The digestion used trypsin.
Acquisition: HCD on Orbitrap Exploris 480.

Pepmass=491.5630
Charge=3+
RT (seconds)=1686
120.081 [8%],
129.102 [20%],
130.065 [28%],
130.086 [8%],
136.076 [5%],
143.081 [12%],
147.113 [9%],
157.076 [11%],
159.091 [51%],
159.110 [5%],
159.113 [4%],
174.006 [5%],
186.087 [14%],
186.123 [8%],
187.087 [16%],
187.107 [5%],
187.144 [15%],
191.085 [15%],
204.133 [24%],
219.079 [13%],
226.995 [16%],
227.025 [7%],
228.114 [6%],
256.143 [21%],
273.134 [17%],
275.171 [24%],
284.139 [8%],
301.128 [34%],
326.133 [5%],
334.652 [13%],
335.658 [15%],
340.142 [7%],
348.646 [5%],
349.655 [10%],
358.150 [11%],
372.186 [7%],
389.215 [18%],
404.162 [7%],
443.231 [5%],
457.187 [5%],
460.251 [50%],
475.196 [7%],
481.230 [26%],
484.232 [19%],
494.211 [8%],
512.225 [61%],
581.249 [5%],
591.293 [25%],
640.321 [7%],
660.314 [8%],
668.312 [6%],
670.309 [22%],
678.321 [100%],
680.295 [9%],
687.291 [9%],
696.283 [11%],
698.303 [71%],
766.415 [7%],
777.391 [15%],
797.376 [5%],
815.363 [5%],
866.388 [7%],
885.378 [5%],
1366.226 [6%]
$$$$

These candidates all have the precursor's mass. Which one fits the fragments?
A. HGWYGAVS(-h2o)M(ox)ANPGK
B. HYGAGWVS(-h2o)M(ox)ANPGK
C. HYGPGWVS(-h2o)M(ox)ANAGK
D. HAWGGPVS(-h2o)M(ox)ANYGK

C

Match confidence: high
Assignments: y1-H2O 129.102, y1-NH3 130.086, imm(Y) 136.076, y1 147.113, imm(W) 159.091, int AN 186.087, y2-H2O 186.123, y2-NH3 187.107, int M(ox)A-CO 191.085, y2 204.133, int M(ox)A 219.079, a2 273.134, y3 275.171, b2 301.128, b3-H2O 340.142, b6++ 349.655, b3 358.150, y4-NH3 372.186, y4 389.215, int M(ox)ANA 404.162, y5 460.251, y9++ 481.230, a5 484.232, b5-H2O 494.211, b5 512.225, y13++ 668.312, a6 670.309, b6-H2O 680.295, b6 698.303, b7 797.376, b8 866.388